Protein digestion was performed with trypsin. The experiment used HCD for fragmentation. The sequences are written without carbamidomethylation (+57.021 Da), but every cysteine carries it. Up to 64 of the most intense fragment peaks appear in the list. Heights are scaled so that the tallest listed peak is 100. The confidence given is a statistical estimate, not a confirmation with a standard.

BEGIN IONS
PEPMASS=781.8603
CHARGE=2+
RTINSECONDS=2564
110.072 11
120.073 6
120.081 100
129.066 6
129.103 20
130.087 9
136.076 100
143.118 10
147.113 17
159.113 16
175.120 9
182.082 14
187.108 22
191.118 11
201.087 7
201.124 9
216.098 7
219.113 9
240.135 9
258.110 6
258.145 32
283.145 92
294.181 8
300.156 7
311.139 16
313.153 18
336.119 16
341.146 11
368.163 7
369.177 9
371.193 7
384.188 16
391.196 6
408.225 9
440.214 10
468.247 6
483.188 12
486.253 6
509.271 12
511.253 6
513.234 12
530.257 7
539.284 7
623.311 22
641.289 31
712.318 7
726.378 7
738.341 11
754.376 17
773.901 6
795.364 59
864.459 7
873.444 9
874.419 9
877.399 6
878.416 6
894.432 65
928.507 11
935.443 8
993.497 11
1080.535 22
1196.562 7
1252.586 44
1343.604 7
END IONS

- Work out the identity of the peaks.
  120.081 F immonium; 129.103 y(1)-H2O; 130.087 y(1)-NH3; 136.076 Y immonium; 147.113 y(1); 159.113 int(SV-CO); 187.108 int(SV); 216.098 int(NT); 283.145 a(2); 294.181 y(2); 311.139 b(2); 336.119 int(YGD); 368.163 b(3); 371.193 int(VVGD); 391.196 y(3)-NH3; 408.225 y(3); 483.188 b(4); 509.271 y(4); 623.311 y(5); 738.341 y(6); 795.364 y(7); 877.399 y(8)-NH3; 894.432 y(8); 993.497 y(9); 1080.535 y(10); 1252.586 y(12)

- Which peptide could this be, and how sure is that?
  1) FYGDSVVGDNTNFK: 0.99